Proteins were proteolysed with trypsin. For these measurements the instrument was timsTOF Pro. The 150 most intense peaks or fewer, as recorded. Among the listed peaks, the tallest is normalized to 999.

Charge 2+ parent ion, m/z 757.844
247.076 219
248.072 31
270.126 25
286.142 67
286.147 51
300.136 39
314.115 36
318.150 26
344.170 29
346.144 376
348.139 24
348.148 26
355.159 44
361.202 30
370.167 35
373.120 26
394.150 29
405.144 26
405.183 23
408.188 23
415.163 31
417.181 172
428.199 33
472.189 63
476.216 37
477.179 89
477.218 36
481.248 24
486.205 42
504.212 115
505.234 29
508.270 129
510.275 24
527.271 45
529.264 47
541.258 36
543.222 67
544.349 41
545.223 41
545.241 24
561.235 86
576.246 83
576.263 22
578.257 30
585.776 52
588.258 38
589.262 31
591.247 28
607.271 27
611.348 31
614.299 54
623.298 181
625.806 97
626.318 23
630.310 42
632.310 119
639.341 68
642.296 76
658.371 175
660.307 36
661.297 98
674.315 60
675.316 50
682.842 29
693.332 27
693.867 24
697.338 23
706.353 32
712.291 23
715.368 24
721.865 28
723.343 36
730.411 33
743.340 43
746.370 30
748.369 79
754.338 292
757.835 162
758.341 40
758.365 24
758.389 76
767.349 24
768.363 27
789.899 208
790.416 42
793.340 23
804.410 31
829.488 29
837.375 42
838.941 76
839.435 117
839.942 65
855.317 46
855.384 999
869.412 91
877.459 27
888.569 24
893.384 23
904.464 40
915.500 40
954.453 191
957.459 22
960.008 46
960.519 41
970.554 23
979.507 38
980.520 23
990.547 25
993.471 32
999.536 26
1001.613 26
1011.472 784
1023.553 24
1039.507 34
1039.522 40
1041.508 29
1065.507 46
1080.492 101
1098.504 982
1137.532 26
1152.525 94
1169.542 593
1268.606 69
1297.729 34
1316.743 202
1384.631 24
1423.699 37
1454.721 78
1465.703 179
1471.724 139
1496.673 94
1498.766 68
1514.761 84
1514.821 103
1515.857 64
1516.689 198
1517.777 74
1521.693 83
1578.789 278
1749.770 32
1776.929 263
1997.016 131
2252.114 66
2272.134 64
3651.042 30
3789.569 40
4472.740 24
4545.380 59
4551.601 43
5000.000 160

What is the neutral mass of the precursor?
Mass (neutral) 1513.673 Da, computed as (m/z − 1.00728) × 2.

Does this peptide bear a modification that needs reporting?
No, nothing to report.

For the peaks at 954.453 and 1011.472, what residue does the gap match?
The two peaks differ by 57.019; this matches glycine (G), residue mass 57.021.

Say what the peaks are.
y2 +WR 361.202; y3 +F 508.270; y4 +D 623.298; y5 +M 754.338; y6 +T 855.384; y6(2+) 428.199; y7 +V 954.453; y8 +G 1011.472; y9 +S 1098.504; y10 +A 1169.542; y11 +V 1268.606; b2 +MD 247.076; b3 +V 346.144; b4 +A 417.181; b5 +S 504.212; b6 +G 561.235; b7 +V 660.307; y2-NH3 344.170; y6-H2O 837.375; y8-H2O 993.471; y9-H2O 1080.492; y10-NH3 1152.525; y10-H2O(2+) 576.263; y11-H2O(2+) 625.806; b5-H2O 486.205; b6-H2O 543.222; b7-H2O 642.296; b8-H2O 743.340; a3 318.150; a5 476.216; a7 632.310; int. DVA 286.142

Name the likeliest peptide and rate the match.
MDVASGVTMDFWR
Confidence in the match: 99%

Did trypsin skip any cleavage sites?
Missed cleavages: none.

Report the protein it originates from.
Glycosyl hydrolase family 13 catalytic domain-containing protein (EDS130_LOCUS35691, A0A815KM47, Adineta ricciae), residues 230 to 242 (other genes whose proteins hold it: 1).